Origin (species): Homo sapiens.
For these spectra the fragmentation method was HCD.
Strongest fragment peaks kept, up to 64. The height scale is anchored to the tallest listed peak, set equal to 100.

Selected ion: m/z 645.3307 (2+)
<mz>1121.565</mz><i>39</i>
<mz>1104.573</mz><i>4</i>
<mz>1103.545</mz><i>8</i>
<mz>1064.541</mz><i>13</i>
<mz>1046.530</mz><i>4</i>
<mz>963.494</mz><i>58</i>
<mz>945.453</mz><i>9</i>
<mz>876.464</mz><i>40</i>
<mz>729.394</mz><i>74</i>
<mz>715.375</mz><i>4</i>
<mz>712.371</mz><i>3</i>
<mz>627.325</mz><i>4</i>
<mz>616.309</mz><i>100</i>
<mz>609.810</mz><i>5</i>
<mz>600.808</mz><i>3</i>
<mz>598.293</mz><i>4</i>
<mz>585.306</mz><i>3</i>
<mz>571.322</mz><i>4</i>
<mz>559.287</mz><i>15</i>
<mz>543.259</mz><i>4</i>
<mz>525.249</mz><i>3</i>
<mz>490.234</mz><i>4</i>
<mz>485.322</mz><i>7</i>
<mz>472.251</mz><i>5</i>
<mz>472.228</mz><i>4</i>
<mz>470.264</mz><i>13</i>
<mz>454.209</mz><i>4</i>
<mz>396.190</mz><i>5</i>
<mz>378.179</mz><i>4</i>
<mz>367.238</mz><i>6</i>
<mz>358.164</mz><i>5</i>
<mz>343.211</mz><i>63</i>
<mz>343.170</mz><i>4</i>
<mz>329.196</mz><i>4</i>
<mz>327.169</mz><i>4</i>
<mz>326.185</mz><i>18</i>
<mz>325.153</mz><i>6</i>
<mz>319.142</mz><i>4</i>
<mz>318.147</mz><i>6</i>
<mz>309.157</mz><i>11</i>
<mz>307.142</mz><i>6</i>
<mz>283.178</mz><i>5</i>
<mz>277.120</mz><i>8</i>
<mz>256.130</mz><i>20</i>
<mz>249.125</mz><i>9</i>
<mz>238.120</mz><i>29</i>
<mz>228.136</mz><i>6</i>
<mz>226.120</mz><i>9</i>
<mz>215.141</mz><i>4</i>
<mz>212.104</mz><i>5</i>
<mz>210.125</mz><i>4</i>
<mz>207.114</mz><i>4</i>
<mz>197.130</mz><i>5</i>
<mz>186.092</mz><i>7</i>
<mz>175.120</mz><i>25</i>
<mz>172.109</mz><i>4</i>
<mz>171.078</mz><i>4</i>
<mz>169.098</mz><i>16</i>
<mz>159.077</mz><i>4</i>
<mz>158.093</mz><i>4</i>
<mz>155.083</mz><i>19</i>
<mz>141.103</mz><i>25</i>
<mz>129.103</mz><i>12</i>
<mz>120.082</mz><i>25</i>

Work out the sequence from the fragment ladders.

A precursor at m/z 645.3307 with charge 2+ means a neutral mass of 1288.647 Da.

Reading the y ions from the C-terminus, with water plus a proton (19.018) as the start:
y1 175.120: +156.102 = R
y3 343.211: +168.091 = a gap consistent with A + P
y4 472.251: +129.040 = E
y5 559.287: +87.036 = S
y6 616.309: +57.022 = G
y7 729.394: +113.085 = L/I
y8 876.464: +147.070 = F
y9 963.494: +87.030 = S
y10 1064.541: +101.047 = T
y11 1121.565: +57.024 = G
Beyond the last y ion, up to the whole peptide (MH+): 168.09 = a gap consistent with A + P

In the b series, reading runs from the N-terminus and begins at a proton (1.007):
b2 169.098: +168.091 = a gap consistent with A + P
b3 226.120: +57.022 = G
b4 327.169: +101.049 = T

Result: <gap 168.091>GTSFLGSE<gap 168.091>R, incomplete where a mass is shown. I and L are not distinguished.

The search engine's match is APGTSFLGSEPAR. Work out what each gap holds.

The gap of 168.091 is AP, calculated 168.090.
The gap of 168.091 is PA, calculated 168.090.
Calculated mass 1288.641 Da; observed 1288.647 Da.

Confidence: 0.99
Labelled peaks: immonium F at 120.082, a2 at 141.103, PG internal at 155.083, y1-NH3 at 158.093, GT internal at 159.077, b2 at 169.098, y1 at 175.120, b3 at 226.120, PGT-H2O internal at 238.120, PGT internal at 256.130, b4-H2O at 309.157, y3-NH3 at 326.185, b4 at 327.169, y3 at 343.211, b5-H2O at 396.190, y4 at 472.251, PGTSF internal at 490.234, b6-H2O at 543.259, y5 at 559.287, y6-H2O at 598.293, y12-H2O(2+) at 600.808, y12(2+) at 609.810, y6 at 616.309, y7-NH3 at 712.371, y7 at 729.394, y8 at 876.464, y9 at 963.494, y10-H2O at 1046.530, y10 at 1064.541, y11-H2O at 1103.545, y11 at 1121.565